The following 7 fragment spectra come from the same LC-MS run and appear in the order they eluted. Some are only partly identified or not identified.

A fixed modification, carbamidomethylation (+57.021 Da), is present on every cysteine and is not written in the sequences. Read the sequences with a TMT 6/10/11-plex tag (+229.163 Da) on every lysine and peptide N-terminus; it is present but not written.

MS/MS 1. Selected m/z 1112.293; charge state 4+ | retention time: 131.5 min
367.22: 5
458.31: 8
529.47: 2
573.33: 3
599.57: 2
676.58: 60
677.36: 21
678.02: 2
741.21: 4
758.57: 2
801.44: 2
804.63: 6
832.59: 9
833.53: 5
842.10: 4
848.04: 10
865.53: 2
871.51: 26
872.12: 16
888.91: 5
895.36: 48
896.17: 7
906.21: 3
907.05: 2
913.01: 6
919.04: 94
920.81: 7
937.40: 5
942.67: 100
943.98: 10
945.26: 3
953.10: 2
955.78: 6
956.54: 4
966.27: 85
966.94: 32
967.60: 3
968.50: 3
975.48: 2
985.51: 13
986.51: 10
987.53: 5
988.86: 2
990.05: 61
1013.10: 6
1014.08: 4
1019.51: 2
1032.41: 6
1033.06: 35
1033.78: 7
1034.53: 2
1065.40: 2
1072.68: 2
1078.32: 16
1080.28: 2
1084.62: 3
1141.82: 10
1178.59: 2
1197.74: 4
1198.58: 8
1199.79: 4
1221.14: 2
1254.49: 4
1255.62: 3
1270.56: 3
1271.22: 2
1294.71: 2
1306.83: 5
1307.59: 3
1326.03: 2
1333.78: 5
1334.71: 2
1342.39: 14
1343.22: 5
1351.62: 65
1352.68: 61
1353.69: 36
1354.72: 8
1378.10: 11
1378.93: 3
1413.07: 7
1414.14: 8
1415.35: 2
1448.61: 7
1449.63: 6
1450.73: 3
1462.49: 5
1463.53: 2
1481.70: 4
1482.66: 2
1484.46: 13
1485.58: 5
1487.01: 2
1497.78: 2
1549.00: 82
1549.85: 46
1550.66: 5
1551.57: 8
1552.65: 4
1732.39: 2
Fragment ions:
| m/z | ion |
|---|---|
| 458.31 | y4 |
| 573.33 | y5 +D |
| 985.51 | y9 |
| 1197.74 | y11 +PD |
| 1254.49 | y12 +G |
| 1351.62 | y13 +P |
| 676.58 | y13++ |
| 832.59 | b10++ |
| 1013.10 | b13++ +FVD |
| 1141.82 | b15++ +EQ |
| 1270.56 | b17++ +EE |
| 871.51 | y8-NH3 |
| 967.60 | y9-H2O |
| 968.50 | y9-NH3 |
| 986.51 | y9 13C |
| 1255.62 | y12 13C |
| 1352.68 | y13 13C |
Leading candidate: VDIDEFDENKFVDEQEEAAAAAAEPGPDPSEVDGLLR
Estimated confidence: 0.99
Also possible: none close
Chemical formula: C187[13C]8H299N45[15N]2O71 | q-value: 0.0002 | Taxon: Homo sapiens

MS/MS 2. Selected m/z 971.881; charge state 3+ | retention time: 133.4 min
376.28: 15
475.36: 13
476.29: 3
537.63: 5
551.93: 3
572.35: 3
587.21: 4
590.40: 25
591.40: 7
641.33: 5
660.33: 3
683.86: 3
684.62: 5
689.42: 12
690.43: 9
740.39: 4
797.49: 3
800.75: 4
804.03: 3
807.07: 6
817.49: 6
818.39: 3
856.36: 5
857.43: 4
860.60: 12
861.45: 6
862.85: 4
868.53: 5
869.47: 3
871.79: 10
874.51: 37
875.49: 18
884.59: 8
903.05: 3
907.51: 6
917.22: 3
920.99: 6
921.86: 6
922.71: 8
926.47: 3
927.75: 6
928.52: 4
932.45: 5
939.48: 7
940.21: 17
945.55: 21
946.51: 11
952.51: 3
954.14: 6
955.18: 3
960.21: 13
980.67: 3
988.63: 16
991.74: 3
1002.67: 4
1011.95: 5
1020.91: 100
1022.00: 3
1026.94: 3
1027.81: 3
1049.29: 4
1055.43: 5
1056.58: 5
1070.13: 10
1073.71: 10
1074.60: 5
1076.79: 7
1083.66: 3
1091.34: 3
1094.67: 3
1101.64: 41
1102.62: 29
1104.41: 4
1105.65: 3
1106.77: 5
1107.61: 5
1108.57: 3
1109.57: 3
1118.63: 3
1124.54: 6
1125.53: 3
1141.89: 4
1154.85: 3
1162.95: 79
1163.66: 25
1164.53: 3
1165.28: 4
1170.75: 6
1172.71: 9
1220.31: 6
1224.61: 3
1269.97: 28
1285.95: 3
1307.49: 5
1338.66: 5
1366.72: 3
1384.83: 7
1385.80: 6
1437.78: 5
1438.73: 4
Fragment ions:
| m/z | ion |
|---|---|
| 376.28 | y1 +K |
| 475.36 | y2 +V |
| 590.40 | y3 +D |
| 689.42 | y4 +V |
| 817.49 | y5 +Q |
| 874.51 | y6 +G |
| 945.55 | y7 +A |
| 1073.71 | y8 +Q |
| 1172.71 | y9 +V |
| 660.33 | b4 |
| 860.60 | b6 +SI |
| 988.63 | b7 +Q |
| 1101.64 | b8 +L |
| 1384.83 | b11 +PSV |
| 871.79 | b14++ +DLE |
| 1020.91 | b17++ +VQA |
| 1162.95 | b20++ +GQV |
| 1269.97 | b22++ +DV |
| 572.35 | y3-H2O |
| 1056.58 | y8-NH3 |
| 1083.66 | b8-H2O |
| 476.29 | y2 13C |
| 591.40 | y3 13C |
| 818.39 | y5 13C |
| 861.45 | b6 13C |
| 875.49 | y6 13C |
| 946.51 | y7 13C |
| 1074.60 | y8 13C |
| 1102.62 | b8 13C |
| 1385.80 | b11 13C |
Leading candidate: TTDLSIQLPSVDLEVQAGQVDVK
Estimated confidence: 0.99
Also possible: none close
Chemical formula: C122[13C]8H219N29[15N]2O43 | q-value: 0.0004 | Taxon: Homo sapiens

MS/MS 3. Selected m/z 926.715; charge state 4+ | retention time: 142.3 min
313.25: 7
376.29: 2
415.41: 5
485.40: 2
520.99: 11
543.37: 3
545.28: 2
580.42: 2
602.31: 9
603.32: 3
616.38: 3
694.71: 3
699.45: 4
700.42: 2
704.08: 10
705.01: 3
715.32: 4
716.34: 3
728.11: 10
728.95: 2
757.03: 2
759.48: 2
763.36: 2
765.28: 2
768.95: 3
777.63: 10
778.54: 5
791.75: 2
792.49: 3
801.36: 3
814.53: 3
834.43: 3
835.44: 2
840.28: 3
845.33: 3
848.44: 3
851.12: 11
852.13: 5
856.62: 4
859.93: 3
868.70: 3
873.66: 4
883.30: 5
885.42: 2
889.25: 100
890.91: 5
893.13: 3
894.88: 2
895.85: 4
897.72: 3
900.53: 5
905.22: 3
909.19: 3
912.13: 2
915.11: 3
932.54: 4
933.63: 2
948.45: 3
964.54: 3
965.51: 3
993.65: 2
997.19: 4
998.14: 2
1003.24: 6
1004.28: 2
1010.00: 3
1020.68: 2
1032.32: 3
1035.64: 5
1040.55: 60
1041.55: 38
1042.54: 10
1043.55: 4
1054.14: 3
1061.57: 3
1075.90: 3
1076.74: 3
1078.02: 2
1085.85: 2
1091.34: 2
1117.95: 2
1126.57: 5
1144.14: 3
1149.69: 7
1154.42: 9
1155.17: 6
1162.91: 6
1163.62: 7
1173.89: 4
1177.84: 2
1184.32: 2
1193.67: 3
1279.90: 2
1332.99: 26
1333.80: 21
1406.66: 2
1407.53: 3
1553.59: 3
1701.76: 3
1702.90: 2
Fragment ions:
| m/z | ion |
|---|---|
| 545.28 | y5 |
| 602.31 | y6 +G |
| 715.32 | y7 +L |
| 814.53 | y8 +V |
| 1040.55 | y10 +PE |
| 520.99 | y10++ |
| 728.11 | y12++ +GK |
| 856.62 | y14++ +EQ |
| 1149.69 | y18++ |
| 485.40 | b3 +AAL |
| 616.38 | b4 +M |
| 763.36 | b5 +F |
| 834.43 | b6 +A |
| 948.45 | b7 +N |
| 1406.66 | b11 |
| 704.08 | b11++ |
| 777.63 | b12++ +F |
| 851.12 | b13++ +F |
| 1154.42 | b18++ |
| 1332.99 | b19++ +K |
| 603.32 | y6 13C |
| 1041.55 | y10 13C |
Leading candidate: AALMFANAEEEFFYEEQGKPEVLGGPDTR
Estimated confidence: 0.99
Also possible: none close
Chemical formula: C161[13C]8H253N37[15N]2O52S | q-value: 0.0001

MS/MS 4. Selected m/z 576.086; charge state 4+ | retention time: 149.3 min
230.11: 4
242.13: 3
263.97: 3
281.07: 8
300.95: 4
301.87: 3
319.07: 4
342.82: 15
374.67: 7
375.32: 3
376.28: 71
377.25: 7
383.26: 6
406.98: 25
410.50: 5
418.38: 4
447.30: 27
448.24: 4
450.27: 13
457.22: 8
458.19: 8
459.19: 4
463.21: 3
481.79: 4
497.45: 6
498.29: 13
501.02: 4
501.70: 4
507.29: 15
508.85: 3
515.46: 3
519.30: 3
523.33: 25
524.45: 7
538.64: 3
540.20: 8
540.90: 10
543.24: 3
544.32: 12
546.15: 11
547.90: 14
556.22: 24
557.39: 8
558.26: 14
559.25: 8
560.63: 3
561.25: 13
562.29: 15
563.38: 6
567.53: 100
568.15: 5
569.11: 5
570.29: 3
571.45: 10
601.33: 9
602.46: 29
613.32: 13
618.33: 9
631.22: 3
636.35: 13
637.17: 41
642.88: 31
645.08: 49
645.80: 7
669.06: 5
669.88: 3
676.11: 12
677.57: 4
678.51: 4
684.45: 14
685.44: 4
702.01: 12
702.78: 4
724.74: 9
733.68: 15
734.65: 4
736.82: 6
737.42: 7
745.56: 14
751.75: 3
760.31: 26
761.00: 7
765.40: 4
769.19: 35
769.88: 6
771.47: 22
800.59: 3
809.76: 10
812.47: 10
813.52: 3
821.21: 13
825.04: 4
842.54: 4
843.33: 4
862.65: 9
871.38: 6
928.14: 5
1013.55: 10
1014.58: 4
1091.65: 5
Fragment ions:
| m/z | ion |
|---|---|
| 376.28 | y1 +K |
| 447.30 | y2 +A |
| 561.25 | y3 +N |
| 618.33 | y4 +G |
| 765.40 | y5 +F |
| 645.08 | y10++ |
| 702.01 | y11++ +N |
| 745.56 | y12++ +S |
| 809.76 | y13++ +Q |
| 458.19 | b2 +DI |
| 571.45 | b3 +I |
| 684.45 | b4 +L |
| 812.47 | b5 +Q |
| 1013.55 | b7 +SN |
| 556.22 | b8++ +P |
| 733.68 | b11++ +LLE |
| 769.19 | b12++ +A |
| 544.32 | y3-NH3 |
| 601.33 | y4-NH3 |
| 377.25 | y1 13C |
| 448.24 | y2 13C |
| 685.44 | b4 13C |
| 813.52 | b5 13C |
| 1014.58 | b7 13C |
Leading candidate: DIILQSNPLLEAFGNAK
Estimated confidence: 0.99
Also possible: none close
Chemical formula: C99[13C]8H175N23[15N]2O30 | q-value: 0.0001

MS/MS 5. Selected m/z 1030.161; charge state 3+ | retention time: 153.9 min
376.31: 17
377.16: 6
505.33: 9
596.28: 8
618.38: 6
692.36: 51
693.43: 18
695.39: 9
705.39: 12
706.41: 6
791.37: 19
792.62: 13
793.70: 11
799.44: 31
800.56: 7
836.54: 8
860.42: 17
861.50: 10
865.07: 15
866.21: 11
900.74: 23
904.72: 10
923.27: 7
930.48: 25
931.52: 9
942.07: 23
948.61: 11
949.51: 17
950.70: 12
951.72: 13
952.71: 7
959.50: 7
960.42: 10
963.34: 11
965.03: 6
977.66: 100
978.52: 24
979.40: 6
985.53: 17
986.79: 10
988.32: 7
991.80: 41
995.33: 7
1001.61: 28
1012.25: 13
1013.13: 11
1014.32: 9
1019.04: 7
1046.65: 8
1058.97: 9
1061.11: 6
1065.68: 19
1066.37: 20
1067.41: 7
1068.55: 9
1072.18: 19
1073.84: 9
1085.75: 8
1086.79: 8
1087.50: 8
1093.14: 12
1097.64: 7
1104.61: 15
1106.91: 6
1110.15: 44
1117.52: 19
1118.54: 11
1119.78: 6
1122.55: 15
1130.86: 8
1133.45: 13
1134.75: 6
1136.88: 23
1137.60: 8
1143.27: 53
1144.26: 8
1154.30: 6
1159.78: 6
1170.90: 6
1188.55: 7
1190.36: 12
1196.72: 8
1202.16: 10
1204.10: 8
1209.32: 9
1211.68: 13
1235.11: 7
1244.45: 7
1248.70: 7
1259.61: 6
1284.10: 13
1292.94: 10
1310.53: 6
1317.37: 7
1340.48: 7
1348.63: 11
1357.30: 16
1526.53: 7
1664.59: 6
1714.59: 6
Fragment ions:
| m/z | ion |
|---|---|
| 376.31 | y1 +K |
| 505.33 | y2 +E |
| 618.38 | y3 +L |
| 705.39 | y4 +S |
| 959.50 | y6 +S[+79.9663]S |
| 1117.52 | y8 +AS |
| 1188.55 | y9 +A |
| 836.54 | b5 |
| 949.51 | b6 +L |
| 1211.68 | b8 +DF |
| 1340.48 | b9 +E |
| 799.44 | b11++ +QE |
| 865.07 | b12++ +M |
| 900.74 | b13++ +A |
| 986.79 | b15++ +TA |
| 1065.68 | b17++ +AS |
| 1292.94 | b21++ |
| 1357.30 | b22++ +E |
| 948.61 | y7-H3PO4 |
| 596.28 | y10-H3PO4++ |
| 942.07 | b14-H2O++ |
| 977.66 | b15-H2O++ |
| 1143.27 | b19-H3PO4++ |
| 1046.65 | y7 or b7-H2O |
| 377.16 | y1 13C |
| 706.41 | y4 13C |
| 950.70 | b6 13C |
| 1118.54 | y8 13C |
Leading candidate: LCYVALDFEQEMATAASS[+79.9663]SSLEK
Estimated confidence: 0.80
Also possible: LCYVALDFEQEMATAASSS[+79.9663]SLEK, probability 0.15
The fragments leave the site open.

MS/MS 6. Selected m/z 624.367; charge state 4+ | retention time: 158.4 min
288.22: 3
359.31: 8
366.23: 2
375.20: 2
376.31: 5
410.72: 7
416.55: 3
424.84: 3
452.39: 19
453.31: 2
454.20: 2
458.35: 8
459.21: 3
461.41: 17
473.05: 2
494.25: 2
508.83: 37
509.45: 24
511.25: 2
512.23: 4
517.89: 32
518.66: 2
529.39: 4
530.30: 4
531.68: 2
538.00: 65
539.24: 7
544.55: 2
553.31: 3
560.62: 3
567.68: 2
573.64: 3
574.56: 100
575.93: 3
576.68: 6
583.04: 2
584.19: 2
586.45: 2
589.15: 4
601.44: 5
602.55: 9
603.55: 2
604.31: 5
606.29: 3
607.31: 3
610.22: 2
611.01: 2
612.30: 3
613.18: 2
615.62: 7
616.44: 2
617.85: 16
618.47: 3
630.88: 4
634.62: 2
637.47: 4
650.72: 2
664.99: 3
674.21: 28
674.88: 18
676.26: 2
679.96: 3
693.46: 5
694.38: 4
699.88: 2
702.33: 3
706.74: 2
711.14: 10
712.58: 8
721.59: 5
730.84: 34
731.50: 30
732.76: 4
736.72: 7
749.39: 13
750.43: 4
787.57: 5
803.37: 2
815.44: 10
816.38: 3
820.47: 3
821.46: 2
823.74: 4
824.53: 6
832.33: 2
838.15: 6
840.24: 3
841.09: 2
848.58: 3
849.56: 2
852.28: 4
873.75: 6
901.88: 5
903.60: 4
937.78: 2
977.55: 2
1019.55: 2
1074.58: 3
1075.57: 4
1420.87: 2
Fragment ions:
| m/z | ion |
|---|---|
| 288.22 | y2 +LR |
| 359.31 | y3 +A |
| 458.35 | y4 +V |
| 749.39 | y6 +QY |
| 848.58 | y7 +V |
| 977.55 | y8 +E |
| 1074.58 | y9 +P |
| 538.00 | y9++ |
| 602.55 | y10++ +E |
| 630.88 | y11++ +G |
| 674.21 | y12++ +S |
| 730.84 | y13++ +L |
| 787.57 | y14++ +L |
| 838.15 | y15++ +T |
| 511.25 | b3 +LAP |
| 721.59 | b5 +PL |
| 820.47 | b6 +V |
| 461.41 | b7++ +T |
| 517.89 | b8++ +L |
| 574.56 | b9++ +L |
| 617.85 | b10++ +S |
| 1420.87 | b12 +GE |
| 711.14 | b12++ |
| 903.60 | b7-H2O |
| 815.44 | b14-H2O++ or b14-NH3++ |
| 459.21 | y4 13C |
| 750.43 | y6 13C |
Leading candidate: LAPPLVTLLSGEPEVQYVALR
Estimated confidence: 0.99
Also possible: none close
Chemical formula: C113[13C]4H193N26[15N]O32 | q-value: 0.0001 | Taxon: Homo sapiens

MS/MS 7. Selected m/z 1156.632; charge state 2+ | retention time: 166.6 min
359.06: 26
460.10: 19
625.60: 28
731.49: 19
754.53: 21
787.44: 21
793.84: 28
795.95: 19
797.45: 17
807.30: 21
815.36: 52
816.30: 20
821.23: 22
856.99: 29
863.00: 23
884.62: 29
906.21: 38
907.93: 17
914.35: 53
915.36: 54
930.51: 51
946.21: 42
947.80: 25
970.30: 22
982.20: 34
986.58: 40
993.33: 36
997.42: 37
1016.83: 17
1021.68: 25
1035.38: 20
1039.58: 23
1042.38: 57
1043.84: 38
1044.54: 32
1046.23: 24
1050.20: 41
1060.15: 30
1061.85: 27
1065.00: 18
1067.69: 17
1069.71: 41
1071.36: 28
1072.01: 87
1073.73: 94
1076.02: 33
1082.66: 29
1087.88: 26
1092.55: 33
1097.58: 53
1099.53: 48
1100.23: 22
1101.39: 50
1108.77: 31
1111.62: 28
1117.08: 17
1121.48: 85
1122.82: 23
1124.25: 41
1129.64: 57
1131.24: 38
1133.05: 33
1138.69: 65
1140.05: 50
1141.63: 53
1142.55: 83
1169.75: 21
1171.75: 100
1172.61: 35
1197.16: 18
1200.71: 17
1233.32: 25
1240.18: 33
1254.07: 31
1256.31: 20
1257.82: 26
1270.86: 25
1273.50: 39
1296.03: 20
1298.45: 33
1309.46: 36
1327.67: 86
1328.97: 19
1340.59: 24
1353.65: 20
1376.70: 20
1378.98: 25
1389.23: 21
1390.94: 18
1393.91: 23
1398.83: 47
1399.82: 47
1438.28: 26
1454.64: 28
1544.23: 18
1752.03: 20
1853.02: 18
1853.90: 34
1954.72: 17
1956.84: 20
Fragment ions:
| m/z | ion |
|---|---|
| 1042.38 | y10 |
| 1141.63 | y11 +V |
| 1327.67 | y13 +AD |
| 1398.83 | y14 +A |
| 1853.02 | y18 |
| 359.06 | b1 +E |
| 460.10 | b2 +T |
| 815.36 | b5 +PEE |
| 914.35 | b6 +V |
| 1171.75 | b9 +AAD |
| 1454.64 | b12 +VLA |
| 797.45 | b5-H2O |
| 787.44 | a5 |
| 816.30 | b5 13C |
| 1172.61 | b9 13C |
| 1399.82 | y14 13C |
Leading candidate: ETPEEVAADVLAEVITAAVR
Estimated confidence: 0.90
Also possible: none close
Chemical formula: C98[13C]4H171N24[15N]O35 | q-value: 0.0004 | Taxon: Homo sapiens

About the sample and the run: Material from Homo sapiens was analysed. Recorded for this sample: fraction: 5. The protease here was trypsin. Which instrument and fragmentation? Orbitrap Fusion Lumos and CID. Fragment masses are of low resolution, good to about 0.5 m/z.